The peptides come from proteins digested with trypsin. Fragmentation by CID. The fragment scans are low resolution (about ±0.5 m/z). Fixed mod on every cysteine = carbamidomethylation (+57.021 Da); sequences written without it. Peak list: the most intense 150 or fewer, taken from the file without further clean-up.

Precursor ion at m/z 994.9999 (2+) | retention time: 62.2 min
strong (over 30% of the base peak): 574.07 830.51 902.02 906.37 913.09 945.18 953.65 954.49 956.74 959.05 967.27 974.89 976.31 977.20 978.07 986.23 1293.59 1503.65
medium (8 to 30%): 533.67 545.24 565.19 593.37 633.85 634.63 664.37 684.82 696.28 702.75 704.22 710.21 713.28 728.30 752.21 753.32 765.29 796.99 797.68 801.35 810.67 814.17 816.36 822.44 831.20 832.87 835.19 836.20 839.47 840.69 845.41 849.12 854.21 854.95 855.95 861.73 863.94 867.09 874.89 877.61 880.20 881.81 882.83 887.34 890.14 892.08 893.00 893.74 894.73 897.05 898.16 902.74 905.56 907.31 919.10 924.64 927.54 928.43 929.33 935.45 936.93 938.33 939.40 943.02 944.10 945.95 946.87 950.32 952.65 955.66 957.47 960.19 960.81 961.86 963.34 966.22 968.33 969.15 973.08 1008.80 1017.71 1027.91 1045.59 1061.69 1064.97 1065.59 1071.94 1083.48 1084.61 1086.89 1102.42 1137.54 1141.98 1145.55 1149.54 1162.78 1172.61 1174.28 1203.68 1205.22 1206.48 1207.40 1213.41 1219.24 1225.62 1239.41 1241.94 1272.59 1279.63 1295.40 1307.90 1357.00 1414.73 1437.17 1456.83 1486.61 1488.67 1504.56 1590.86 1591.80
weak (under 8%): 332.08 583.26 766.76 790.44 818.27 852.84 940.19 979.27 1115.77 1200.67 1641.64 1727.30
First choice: LSVVSPLSGDQPLYNEDR
ID confidence: 99%
Not ruled out: none
PTMs: none | Calculated mass: 1987.9851 Da | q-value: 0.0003 | Residues whose order the peaks leave open: L1-V4, D10-Q11, P12-Y14, N15-R18
Fragment annotation:
| m/z | ion |
|---|---|
| 565.19 | b6-H2O |
| 583.26 | b6 |
| 696.28 | y5 or b7 |
| 765.29 | b8-H2O |
| 822.44 | b9-H2O |
| 906.37 | y7 |
| 907.31 | y7 M+1 |
| 986.23 | p-H2O++ |
| 1065.59 | b11-H2O |
| 1083.48 | b11 |
| 1084.61 | b11 M+1 |
| 1149.54 | y9 |
| 1206.48 | y10 |
| 1207.40 | y10 M+1 |
| 1293.59 | y11 |
| 1456.83 | b14 |
| 1503.65 | y13 |
| 1504.56 | y13 M+1 |
| 1590.86 | y14 |
| 1591.80 | y14 M+1 |